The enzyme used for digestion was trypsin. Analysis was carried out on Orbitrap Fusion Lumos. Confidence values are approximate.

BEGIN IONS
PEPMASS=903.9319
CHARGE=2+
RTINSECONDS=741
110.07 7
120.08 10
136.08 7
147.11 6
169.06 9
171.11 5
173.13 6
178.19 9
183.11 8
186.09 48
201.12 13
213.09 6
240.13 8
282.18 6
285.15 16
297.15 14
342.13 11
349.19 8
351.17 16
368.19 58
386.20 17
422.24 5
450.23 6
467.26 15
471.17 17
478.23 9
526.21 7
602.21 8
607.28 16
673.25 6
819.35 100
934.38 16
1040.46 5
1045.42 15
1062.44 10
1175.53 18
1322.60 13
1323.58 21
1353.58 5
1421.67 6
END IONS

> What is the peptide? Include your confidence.
- ANVTVFLQDPDEEMAK: 99%

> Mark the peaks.
120.08 is F immonium; 147.11 is y1; 169.06 is b2-NH3; 186.09 is b2; 201.12 is y2-NH3; 213.09 is DP internal; 285.15 is b3; 342.13 is PDE internal; 349.19 is y3; 368.19 is b4-H2O; 386.20 is b4; 467.26 is b5-H2O; 471.17 is PDEE internal; 478.23 is y4; 602.21 is PDEEM internal; 607.28 is y5; 673.25 is PDEEMA internal; 819.35 is y7; 934.38 is y8; 1045.42 is y9-NH3; 1062.44 is y9; 1175.53 is y10; 1322.60 is y11; 1421.67 is y12

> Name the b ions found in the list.
b2, b3 and b4.